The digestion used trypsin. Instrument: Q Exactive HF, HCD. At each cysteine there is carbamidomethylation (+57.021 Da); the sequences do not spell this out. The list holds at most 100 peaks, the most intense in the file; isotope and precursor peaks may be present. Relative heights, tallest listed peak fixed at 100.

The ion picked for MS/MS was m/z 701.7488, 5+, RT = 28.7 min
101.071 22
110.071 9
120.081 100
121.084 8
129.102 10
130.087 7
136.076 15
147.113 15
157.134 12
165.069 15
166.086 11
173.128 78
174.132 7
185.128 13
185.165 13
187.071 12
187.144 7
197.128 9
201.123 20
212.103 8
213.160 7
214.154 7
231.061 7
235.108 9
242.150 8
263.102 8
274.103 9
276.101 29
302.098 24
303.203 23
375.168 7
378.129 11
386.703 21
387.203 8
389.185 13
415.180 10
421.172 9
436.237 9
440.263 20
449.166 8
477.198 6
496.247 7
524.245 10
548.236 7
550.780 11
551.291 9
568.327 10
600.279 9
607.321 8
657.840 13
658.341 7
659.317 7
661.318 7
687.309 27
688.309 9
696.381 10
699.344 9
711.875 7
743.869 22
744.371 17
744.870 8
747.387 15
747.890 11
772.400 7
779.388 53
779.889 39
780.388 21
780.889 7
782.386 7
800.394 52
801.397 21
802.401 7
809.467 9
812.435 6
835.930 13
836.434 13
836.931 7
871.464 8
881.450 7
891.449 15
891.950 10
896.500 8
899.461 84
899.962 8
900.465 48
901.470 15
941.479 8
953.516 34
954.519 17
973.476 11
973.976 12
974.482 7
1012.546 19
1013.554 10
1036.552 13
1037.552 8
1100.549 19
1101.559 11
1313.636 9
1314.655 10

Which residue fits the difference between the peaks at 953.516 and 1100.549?
A difference of 147.033 is observed; it matches methionine (M) with oxidation, residue mass 147.035.

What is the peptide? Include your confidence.
1) SLADHYLVIADDFVM[Oxidation]QLAGDTLM[Oxidation]GSLQQHGVK - 99%

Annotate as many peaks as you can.
- y1, 147.113
- y3, 303.203
- y4, 440.263
- y6, 696.381
- y7, 809.467
- y8, 896.500
- y9, 953.516
- y10, 1100.549
- y10^2, 550.780
- y11^2, 607.321
- y12^2, 657.840
- y14^2, 743.869
- y14^3, 496.247
- y15^2, 779.388
- y16^2, 835.930
- y18^2, 973.476
- b2, 201.123
- b5, 524.245
- b6, 687.309
- b7, 800.394
- b8, 899.461
- b9, 1012.546
- b12, 1313.636
- y1-18, 129.102
- y1-17, 130.087
- y5-17, 551.291
- y10-64, 1036.552
- y14-64^2, 711.875
- y15-64^2, 747.387
- y17-17^2, 891.449
- y18-64^2, 941.479
- b7-18, 782.386
- b8-18, 881.450
- a2, 173.128
- a6, 659.317
- a7, 772.400
- a8, 871.464
- LA-28 internal, 157.134
- LA internal, 185.128
- LV-28 internal, 185.165
- AD internal, 187.071
- LV internal, 213.160
- QL-28 internal, 214.154
- DD internal, 231.061
- DF-28 internal, 235.108
- QL internal, 242.150
- DF internal, 263.102
- GDT internal, 274.103
- M[Oxidation]Q internal, 276.101
- ADD internal, 302.098
- VM[Oxidation]Q internal, 375.168
- DDF internal, 378.129
- M[Oxidation]QL internal, 389.185
- IADD internal, 415.180
- ADDF internal, 449.166
- DDFV internal, 477.198
- immonium Q, 101.071
- immonium H, 110.071
- immonium F, 120.081
- immonium Y, 136.076
- immonium F iso1, 121.084
- a2 iso1, 174.132
- y12^2 iso1, 658.341
- b6 iso1, 688.309
- y14^2 iso1, 744.371
- y14^2 iso2, 744.870
- y15-64^2 iso1, 747.890
- y15^2 iso1, 779.889
- y15^2 iso2, 780.388
- y15^2 iso3, 780.889
- b7 iso1, 801.397
- b7 iso2, 802.401
- y16^2 iso1, 836.434
- y16^2 iso2, 836.931
- y17-17^2 iso1, 891.950
- b8 iso1, 900.465
- b8 iso2, 901.470
- y9 iso1, 954.519
- y18^2 iso1, 973.976
- y18^2 iso2, 974.482
- b9 iso1, 1013.554
- y10-64 iso1, 1037.552
- y10 iso1, 1101.559